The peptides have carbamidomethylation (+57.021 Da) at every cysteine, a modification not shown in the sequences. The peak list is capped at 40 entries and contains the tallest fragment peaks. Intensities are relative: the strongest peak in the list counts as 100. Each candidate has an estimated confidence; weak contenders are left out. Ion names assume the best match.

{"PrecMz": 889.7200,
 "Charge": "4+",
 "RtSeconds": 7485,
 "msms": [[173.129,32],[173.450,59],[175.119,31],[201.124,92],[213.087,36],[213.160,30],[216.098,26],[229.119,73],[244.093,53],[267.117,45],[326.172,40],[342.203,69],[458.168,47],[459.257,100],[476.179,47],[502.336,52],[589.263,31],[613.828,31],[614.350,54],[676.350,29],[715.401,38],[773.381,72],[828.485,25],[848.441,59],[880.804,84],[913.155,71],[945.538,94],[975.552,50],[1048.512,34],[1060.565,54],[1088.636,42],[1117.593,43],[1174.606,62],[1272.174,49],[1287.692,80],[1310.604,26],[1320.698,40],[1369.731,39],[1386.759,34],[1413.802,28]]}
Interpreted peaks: 173.129 [int(SI-CO)] | 175.119 [y1] | 201.124 [int(SI)] | 213.160 [int(IV)] | 216.098 [a2] | 244.093 [b2] | 476.179 [b4-H2O] | 502.336 [y4] | 589.263 [b5-H2O] | 880.804 [y24+++] | 913.155 [y25+++] | 945.538 [y8] | 1060.565 [y9] | 1174.606 [y10] | 1272.174 [y23++] | 1287.692 [y11] | 1320.698 [y24++] | 1369.731 [y12-NH3] | 1386.759 [y12]
Peptide: ENYSIVIPPPNVTGILHMGHVLNN[+0.9840]SIQDTLIR
Match confidence: 0.90
Could also be: nothing close
Mods: deamidation on N24
Error: -1.3 ppm
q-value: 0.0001
Source protein: Valine--tRNA ligase (valS, Q8RHK3)
Organism: Fusobacterium nucleatum
Order not fixed by the main ion series: E1-N2, Y3-I7, P10-H20, S25-D28, T29-I31

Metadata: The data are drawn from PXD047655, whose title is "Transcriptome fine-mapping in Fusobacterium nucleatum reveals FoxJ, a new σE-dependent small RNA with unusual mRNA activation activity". Species of origin: Fusobacterium nucleatum subsp. nucleatum ATCC 23726. The enzyme used for digestion was trypsin. Mass spectrometer: Orbitrap Fusion. Fragmentation method: HCD.